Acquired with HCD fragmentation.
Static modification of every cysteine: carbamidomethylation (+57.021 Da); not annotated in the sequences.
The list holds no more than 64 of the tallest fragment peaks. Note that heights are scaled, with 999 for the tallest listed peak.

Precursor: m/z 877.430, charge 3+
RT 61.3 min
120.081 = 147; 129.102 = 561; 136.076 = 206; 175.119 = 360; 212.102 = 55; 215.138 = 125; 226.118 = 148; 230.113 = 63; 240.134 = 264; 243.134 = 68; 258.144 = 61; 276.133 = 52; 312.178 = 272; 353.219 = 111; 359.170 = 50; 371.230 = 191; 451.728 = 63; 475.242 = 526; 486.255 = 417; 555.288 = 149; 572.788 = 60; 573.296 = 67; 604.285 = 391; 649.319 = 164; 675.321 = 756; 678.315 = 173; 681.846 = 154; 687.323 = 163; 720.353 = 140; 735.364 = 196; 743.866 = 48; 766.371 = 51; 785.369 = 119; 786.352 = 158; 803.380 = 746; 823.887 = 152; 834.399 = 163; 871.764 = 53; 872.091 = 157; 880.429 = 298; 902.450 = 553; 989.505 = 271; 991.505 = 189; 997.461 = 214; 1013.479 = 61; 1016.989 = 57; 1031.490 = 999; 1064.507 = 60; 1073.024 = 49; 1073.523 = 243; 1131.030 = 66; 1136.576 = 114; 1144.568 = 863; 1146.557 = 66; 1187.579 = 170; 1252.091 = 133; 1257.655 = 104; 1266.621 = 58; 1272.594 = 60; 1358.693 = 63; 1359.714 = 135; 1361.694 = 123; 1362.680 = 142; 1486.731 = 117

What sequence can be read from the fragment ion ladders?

The precursor ion (m/z 877.430, charge 3+) has a neutral mass of 2629.268 Da.

Here is the y series, read from the C-terminus and starting from water plus a proton (19.018):
y1 175.119: +156.101 = R
y2 312.178: +137.059 = H
y3 475.242: +163.064 = Y
y4 604.285: +129.043 = E
y5 675.321: +71.036 = A
y6 803.380: +128.059 = Q
y7 902.450: +99.070 = V
y8 1031.490: +129.040 = E
y9 1144.568: +113.078 = L/I
y10 1257.655: +113.087 = L/I
y11 1358.693: +101.038 = T
Mass difference, last y ion to MH+: 1271.58 = a gap that this step does not resolve

b ladder (N-terminus first), start = proton (1.007):
b2 258.144: +257.137 = a gap, perhaps E + K, or R + T
b3 371.230: +113.086 = L/I
b4 486.255: +115.025 = D
b5 649.319: +163.064 = Y
b6 720.353: +71.034 = A
b7 834.399: +114.046 = N
b8 997.461: +163.062 = Y
b10 1272.594: +275.133 = a gap, perhaps F + Q, or K + M(+15.99)
b12 1486.731: +214.137 = a gap, perhaps L/I + T

These singly charged ions give only part of the sequence: {257.137}LDYANY{275.133}TLLEVQAEYHR. L = Leu or Ile.

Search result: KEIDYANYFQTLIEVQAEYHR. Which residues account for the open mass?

The gap of 257.137 is KE, calculated 257.138.
The gap of 275.133 is FQ, calculated 275.127.
The whole peptide comes to 2629.281 Da, against 2629.268 measured.

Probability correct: 0.99
Labelled peaks: 120.081: imm F | 136.076: imm Y | 175.119: y1 | 212.102: internal QT-H2O | 215.138: internal TL | 230.113: internal QT | 240.134: b2-H2O | 243.134: internal EI | 258.144: b2 | 276.133: internal FQ | 312.178: y2 | 353.219: b3-H2O | 371.230: b3 | 451.728: y7++ | 475.242: y3 | 486.255: b4 | 572.788: y9++ | 604.285: y4 | 649.319: b5 | 675.321: y5 | 678.315: b11-H2O++ | 687.323: b11++ | 720.353: b6 | 743.866: b12++ | 785.369: y6-H2O | 786.352: y6-NH3 | 803.380: y6 | 834.399: b7 | 871.764: prec-NH3+++ | 872.091: prec-NH3+++ iso1 | 902.450: y7 | 991.505: y16++ | 997.461: b8 | 1013.479: y8-H2O | 1031.490: y8 | 1064.507: y17-NH3++ | 1073.024: y17++ | 1144.568: y9 | 1257.655: y10 | 1272.594: b10 | 1358.693: y11 | 1486.731: b12